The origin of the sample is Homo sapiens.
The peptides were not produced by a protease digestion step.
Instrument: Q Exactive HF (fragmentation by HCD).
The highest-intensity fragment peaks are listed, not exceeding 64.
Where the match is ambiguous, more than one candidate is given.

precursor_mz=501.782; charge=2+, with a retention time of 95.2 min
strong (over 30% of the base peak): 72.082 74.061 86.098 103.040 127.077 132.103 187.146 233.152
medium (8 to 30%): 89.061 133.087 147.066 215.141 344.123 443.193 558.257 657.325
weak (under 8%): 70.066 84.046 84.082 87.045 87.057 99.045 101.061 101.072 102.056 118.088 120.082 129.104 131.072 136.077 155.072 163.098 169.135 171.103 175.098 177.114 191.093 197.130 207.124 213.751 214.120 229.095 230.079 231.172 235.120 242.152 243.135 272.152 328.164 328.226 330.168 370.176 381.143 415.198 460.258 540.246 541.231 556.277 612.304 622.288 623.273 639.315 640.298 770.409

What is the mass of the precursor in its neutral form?
Neutral mass: 1001.549 Da; formula: (m/z − 1.00728) × 2.

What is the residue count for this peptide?
The peptide has 9 residues.

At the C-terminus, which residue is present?
L/I = leucine or isoleucine.

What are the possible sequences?
* TLDNNVLTL (99%)

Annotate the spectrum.
86.10 immonium L/I
187.15 a2
233.15 y2
74.06 a1
132.10 y1
72.08 immonium V
215.14 b2
558.26 b5
344.12 int(DNN)
657.33 b6
443.19 int(DNNV)
230.08 int(DN)
640.30 b6-NH3
328.23 y3-H2O
229.10 int(NN)
87.06 immonium N
541.23 b5-NH3
328.16 int(NNV)
639.32 b6-H2O
197.13 b2-H2O
330.17 b3
540.25 b5-H2O
770.41 b7
214.12 int(NV)

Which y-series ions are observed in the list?
y1 and y2.